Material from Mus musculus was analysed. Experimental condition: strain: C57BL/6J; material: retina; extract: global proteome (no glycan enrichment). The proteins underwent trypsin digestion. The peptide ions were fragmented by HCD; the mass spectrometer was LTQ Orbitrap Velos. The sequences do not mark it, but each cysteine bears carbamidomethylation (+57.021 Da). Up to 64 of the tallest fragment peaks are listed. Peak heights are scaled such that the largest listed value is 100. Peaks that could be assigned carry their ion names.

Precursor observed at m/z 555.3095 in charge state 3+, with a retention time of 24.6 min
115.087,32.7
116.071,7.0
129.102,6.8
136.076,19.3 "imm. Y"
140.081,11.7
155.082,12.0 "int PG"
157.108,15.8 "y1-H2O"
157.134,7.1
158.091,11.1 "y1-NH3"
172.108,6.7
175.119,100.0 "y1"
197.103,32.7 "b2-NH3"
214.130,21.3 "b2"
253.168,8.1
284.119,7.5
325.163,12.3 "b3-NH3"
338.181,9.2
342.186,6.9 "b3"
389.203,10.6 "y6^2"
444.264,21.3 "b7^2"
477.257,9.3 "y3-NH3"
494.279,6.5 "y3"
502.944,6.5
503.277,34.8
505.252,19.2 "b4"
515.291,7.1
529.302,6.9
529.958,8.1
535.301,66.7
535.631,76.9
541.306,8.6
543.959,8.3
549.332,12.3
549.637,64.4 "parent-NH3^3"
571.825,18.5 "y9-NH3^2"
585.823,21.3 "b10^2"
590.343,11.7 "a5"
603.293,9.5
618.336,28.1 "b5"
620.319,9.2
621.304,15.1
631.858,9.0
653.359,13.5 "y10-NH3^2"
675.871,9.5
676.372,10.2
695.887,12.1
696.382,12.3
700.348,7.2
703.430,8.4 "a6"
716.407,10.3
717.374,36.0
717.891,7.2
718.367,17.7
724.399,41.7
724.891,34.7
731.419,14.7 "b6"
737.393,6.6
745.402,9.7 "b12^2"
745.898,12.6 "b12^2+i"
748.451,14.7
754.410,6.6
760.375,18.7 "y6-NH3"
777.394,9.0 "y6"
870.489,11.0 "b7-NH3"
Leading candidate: GRQYLLRPGEYRR
Certainty: 99%
Alternative assignments: none in contention
Theoretical neutral mass: 1662.9067 Da
Precursor mass error: +0.0 ppm
Share of listed intensity explained: 47%
Bond coverage: 8 of 12
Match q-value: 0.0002